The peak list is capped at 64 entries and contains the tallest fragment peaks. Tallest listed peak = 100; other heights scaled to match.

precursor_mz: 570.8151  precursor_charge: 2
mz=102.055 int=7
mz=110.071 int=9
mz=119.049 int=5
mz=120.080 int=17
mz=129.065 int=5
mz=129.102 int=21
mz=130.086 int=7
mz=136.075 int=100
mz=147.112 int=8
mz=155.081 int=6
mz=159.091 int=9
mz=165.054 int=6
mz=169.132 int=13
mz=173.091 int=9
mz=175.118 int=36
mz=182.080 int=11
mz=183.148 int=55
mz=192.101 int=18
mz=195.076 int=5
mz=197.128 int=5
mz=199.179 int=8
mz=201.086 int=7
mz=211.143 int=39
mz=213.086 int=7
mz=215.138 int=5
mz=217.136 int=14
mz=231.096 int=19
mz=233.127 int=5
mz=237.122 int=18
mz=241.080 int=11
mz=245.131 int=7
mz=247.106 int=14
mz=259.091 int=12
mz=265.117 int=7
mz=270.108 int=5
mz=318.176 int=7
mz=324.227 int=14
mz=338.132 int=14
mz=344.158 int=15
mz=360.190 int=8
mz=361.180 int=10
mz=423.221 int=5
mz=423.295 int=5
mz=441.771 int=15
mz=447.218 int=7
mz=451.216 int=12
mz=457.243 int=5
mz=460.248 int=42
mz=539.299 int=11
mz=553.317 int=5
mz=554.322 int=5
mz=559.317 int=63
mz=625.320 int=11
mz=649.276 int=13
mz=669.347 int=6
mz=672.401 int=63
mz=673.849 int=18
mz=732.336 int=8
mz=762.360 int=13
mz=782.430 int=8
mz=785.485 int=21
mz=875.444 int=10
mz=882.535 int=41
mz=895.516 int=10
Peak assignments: 175.12 is y1, 361.18 is y3, 460.25 is y4, 559.32 is y5, 672.40 is y6, 785.49 is y7, 882.54 is y8, 441.77 is y8 2+, 259.09 is b2, 344.16 is y3-NH3, 241.08 is b2-H2O, 338.13 is b3-H2O, 451.22 is b4-H2O, 102.06 is a1, 231.10 is a2, 324.23 is int PLL, 423.30 is int PLLV
Putative peptide: EEPLLVVADR, probability 0.99
Molecular formula: C50H85N13O17
Theoretical neutral mass: 1139.6186 Da
Matched intensity: 40%
Bond coverage: 7 of 9
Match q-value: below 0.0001
Residues the ladder does not order: A8-D9

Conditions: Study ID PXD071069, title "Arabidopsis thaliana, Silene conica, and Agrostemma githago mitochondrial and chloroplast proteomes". Sample details: organism: Arabidopsis thaliana; strain: Col-0; material: purified chloroplasts from rosette leaves; time: about 9 weeks after sowing; medium: potting mix, short day (10 h light); extract: PreOmics iST lysis, S-trap tryptic digest. The proteins were cleaved with trypsin. The mass spectrometer used was Q Exactive HF, with HCD as the fragmentation method.